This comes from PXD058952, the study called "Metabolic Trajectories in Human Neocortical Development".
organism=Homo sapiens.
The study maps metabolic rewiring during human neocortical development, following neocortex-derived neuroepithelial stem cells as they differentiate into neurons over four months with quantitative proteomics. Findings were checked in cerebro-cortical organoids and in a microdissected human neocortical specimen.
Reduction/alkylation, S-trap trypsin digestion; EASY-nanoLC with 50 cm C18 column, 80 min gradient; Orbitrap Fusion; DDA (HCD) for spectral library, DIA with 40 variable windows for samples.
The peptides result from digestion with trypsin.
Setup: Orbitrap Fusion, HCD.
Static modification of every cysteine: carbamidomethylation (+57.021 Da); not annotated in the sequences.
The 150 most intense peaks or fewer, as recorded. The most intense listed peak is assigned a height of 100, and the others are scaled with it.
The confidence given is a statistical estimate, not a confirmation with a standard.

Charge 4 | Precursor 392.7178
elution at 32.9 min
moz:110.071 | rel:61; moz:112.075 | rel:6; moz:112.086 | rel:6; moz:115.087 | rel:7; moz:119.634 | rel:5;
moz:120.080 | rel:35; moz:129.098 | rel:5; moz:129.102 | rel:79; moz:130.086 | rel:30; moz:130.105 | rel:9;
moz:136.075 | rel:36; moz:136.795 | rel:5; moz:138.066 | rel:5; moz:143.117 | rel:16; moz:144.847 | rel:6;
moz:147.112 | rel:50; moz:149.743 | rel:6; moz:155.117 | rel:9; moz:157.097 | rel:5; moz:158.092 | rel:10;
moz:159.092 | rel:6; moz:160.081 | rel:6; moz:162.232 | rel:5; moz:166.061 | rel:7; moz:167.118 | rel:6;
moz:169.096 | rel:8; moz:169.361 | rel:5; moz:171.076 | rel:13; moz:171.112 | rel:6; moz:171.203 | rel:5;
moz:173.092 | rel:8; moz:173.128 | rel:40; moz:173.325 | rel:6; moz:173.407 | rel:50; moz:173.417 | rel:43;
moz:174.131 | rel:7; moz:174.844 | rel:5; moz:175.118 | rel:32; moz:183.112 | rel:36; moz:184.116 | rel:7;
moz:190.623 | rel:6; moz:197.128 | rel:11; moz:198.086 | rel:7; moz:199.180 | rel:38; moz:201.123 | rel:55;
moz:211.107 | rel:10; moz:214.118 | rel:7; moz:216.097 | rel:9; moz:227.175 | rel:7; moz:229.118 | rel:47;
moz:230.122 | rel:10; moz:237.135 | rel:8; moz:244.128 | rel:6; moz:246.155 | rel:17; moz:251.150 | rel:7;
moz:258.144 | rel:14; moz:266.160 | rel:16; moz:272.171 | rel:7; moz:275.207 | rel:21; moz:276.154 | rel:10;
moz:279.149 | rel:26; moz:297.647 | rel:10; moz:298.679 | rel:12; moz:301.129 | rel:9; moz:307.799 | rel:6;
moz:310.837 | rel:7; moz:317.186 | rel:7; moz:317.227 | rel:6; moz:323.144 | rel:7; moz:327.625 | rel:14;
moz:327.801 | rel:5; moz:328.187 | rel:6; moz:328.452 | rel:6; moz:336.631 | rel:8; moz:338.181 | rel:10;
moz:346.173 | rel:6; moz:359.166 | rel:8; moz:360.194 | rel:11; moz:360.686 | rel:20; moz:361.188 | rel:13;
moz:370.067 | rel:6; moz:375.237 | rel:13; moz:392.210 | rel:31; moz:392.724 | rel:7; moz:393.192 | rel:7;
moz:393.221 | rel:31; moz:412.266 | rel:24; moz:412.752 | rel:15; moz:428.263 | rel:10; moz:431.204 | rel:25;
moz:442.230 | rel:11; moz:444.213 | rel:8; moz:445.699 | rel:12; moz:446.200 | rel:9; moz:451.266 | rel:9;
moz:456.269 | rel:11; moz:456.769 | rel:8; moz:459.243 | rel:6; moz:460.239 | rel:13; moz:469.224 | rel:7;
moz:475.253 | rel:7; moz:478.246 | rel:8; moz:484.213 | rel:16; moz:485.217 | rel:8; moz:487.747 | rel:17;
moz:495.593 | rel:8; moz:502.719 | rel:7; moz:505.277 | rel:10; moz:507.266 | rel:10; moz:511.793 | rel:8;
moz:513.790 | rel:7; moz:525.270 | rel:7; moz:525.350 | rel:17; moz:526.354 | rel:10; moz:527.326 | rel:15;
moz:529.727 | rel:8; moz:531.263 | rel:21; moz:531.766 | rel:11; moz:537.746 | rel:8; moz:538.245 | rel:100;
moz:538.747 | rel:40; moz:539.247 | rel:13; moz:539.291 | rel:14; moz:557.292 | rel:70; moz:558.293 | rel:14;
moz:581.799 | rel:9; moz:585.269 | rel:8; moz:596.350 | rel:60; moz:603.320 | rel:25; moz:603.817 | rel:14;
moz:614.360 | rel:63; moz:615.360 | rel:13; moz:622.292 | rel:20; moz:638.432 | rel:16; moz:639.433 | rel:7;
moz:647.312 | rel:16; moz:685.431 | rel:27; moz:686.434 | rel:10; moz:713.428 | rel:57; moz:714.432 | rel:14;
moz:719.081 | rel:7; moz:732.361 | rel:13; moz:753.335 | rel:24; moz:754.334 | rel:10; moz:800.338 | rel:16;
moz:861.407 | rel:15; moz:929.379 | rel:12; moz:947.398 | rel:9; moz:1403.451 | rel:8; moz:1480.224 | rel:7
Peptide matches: {"VEVNTNSGEIIHKK": "99%"}
Chemical formula: C67H114N20O23
Theoretical neutral mass: 1566.8366 Da
Intensity explained: 22%
Cleavages seen: 10 of 13
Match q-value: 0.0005
Protein: PH-interacting protein (PHIP, Q8WWQ0)
Location: 1645-1658
Taxon: Homo sapiens
Measured neutral mass: 1566.842 Da
Annotated peaks:
110.071,H immonium
129.102,y1-H2O
130.086,y1-NH3
130.105,y1-H2O+i
147.112,y1
201.123,a2
211.107,b2-H2O
229.118,b2
230.122,b2+i
275.207,y2
328.187,b3
375.237,y6-H2O^2
412.266,y3
412.752,y7^2
442.230,b4
456.269,y8^2
456.769,y8^2+i
525.270,b5-H2O
525.350,y4
526.354,y4+i
638.432,y5
639.433,y5+i